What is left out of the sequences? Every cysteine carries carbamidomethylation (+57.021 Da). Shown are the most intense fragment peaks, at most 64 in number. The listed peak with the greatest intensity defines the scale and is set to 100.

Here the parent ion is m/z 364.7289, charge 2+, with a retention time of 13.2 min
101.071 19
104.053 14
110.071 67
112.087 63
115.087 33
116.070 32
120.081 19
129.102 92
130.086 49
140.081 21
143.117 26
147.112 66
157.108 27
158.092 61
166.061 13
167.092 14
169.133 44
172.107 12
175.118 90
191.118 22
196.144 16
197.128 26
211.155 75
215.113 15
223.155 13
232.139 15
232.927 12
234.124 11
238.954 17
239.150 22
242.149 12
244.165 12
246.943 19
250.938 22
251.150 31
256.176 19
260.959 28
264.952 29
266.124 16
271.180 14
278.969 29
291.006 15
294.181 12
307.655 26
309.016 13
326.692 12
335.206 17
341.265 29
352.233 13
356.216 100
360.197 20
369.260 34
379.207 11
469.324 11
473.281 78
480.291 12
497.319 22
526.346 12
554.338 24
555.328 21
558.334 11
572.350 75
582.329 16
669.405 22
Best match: RGLGLGR (weak, 45%); else RVVAAGR (very weak, 10%)
Different peptides fit this precursor.
Fragment matches, taking the likeliest candidate: {"Imm-R-17": 112.087, "y1-18": 157.108, "y1-17": 158.092, "y1": 175.118, "y2-17": 215.113, "y2": 232.139, "precursor-17^2": 356.216, "a5": 469.324, "b5-17": 480.291, "b5": 497.319, "a6": 526.346, "b6": 554.338, "y6-17": 555.328, "y6": 572.350}

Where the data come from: Species listed for the study: Mycobacterium tuberculosis and Homo sapiens. Recorded for this sample: extract: FASP tryptic digest. The protein sample was treated with trypsin for digestion. The spectra come from Q Exactive, and fragmentation was by HCD.